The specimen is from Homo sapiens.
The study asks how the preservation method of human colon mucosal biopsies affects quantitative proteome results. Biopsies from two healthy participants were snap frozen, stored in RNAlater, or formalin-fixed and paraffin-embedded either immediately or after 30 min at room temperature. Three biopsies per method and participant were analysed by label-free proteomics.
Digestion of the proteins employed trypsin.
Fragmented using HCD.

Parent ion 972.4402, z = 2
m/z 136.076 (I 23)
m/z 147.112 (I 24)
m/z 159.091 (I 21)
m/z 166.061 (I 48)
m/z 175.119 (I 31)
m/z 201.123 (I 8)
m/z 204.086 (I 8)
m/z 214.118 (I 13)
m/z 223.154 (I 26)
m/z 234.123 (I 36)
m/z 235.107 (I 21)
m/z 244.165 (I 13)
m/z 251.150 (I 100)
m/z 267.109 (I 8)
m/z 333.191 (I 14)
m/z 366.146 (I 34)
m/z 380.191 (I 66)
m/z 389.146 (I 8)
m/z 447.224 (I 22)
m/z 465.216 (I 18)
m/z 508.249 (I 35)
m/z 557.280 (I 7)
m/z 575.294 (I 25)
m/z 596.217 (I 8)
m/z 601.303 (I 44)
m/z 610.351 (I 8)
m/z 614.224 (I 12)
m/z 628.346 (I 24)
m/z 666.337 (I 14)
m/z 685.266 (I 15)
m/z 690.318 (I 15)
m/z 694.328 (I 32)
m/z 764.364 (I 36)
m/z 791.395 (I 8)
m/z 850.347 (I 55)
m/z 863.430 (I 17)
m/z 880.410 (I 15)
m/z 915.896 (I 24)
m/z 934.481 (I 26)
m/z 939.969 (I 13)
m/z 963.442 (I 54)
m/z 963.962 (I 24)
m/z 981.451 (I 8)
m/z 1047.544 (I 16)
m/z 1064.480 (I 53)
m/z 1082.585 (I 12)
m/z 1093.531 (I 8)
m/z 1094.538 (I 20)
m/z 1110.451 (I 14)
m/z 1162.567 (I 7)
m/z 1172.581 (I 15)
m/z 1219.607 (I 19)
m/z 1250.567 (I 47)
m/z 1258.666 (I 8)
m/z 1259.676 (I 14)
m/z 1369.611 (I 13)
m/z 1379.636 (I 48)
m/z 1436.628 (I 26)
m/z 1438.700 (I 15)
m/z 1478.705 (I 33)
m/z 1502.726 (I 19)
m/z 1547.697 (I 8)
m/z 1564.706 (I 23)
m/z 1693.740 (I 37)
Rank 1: IHEQWWTIC(cam)DQNWK
Conf.: high
Lower-ranked matches: nothing close
Formula: C89H122N24O24S | Cleavages seen: 12 of 13 | Source protein: Scavenger receptor cysteine-rich type 1 protein M160 (CD163L1, Q9NR16) | Residues: 386-399 | Measured neutral mass: 1942.866 Da | Order taken from the database: Q11-N12
Fragment ions:
251.150	b(2)
380.191	b(3)
850.347	y(6)
963.442	y(7)
1064.480	y(8)
1250.567	y(9)
1693.740	y(12)
508.249	b(4)
694.328	b(5)
1436.628	y(10)
223.154	a(2)
575.294	y(4)
915.896	y(13) 2+
147.112	y(1)
1564.706	y(11)
159.091	imm. W
1094.538	b(8)
690.318	y(5)
880.410	b(6)
333.191	y(2)
666.337	a(5)
1369.611	b(10)
981.451	b(7)
267.109	internal HE
389.146	internal IC(cam)D
557.280	y(4)-H2O